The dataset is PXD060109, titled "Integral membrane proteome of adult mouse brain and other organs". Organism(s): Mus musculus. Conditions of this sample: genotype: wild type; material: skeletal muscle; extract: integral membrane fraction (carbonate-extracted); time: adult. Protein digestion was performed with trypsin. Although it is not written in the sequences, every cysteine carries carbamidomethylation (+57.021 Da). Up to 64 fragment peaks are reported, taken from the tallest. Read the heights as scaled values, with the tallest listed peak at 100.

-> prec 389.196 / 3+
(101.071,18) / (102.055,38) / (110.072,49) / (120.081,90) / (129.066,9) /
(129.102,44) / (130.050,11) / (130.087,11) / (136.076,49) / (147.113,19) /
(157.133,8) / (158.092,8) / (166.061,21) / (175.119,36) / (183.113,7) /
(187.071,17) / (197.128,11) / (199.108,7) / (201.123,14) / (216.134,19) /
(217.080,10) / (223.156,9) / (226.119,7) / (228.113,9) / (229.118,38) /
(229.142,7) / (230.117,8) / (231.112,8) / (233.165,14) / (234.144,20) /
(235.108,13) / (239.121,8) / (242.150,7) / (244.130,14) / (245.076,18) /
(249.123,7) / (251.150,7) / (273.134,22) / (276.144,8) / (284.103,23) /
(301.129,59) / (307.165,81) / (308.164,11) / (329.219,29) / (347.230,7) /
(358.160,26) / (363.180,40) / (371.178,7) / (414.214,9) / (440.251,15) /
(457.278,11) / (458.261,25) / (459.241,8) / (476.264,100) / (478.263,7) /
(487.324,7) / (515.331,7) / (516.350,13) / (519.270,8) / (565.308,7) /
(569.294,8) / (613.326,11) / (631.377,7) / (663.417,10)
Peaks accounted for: 147.113 is y1 +K, 234.144 is y2 +S, 347.230 is y3 +L, 229.118 is b2 +LD, 358.160 is b3 +E, 129.102 is y1-H2O, 130.087 is y1-NH3, 216.134 is y2-H2O, 329.219 is y3-H2O, 457.278 is y4-H2O, 458.261 is y4-NH3, 229.142 is y4-H2O++, 201.123 is a2, 101.071 is immonium Q, 102.055 is immonium E, 120.081 is immonium F
Possible peptides:
1. LDEFGEQLSK - almost certain, 99%
PTMs: none | Molecular formula: C51H80N12O19 | Theoretical neutral mass: 1164.5663 Da | Backbone bonds with an ion: 5 of 9 | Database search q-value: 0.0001 | Measured neutral mass: 1164.566 Da | Order not shown by the fragments: L1-D2, F4-Q7